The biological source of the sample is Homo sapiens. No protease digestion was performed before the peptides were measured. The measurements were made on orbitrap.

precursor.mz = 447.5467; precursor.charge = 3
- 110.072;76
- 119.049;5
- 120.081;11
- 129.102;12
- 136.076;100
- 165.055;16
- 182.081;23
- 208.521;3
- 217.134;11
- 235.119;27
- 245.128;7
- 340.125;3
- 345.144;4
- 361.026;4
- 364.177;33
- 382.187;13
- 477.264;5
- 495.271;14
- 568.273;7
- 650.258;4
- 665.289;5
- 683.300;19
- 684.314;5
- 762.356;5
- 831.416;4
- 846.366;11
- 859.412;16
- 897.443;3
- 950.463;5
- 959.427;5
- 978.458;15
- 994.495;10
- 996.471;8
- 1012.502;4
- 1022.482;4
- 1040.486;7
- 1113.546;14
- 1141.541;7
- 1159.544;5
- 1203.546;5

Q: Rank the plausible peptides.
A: HPFLYDRETY
Conf.: 99%

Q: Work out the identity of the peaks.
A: 110.07 -> immonium H, 120.08 -> immonium F, 136.08 -> immonium Y, 182.08 -> y1, 217.13 -> internal PF-CO, 235.12 -> b2, 245.13 -> internal PF, 364.18 -> b3-H2O, 382.19 -> b3, 477.26 -> b4-H2O, 495.27 -> b4, 568.27 -> y4, 665.29 -> y5-H2O, 683.30 -> y5, 846.37 -> y6, 1040.49 -> b8-H2O, 1141.54 -> b9-H2O, 1159.54 -> b9
Likely interfering peptide: HPFKFSDHYY (3+, m/z 447.54): 345.14 -> y2, 859.41 -> b7, 959.43 -> y7, 996.47 -> b8, 1203.55 -> y9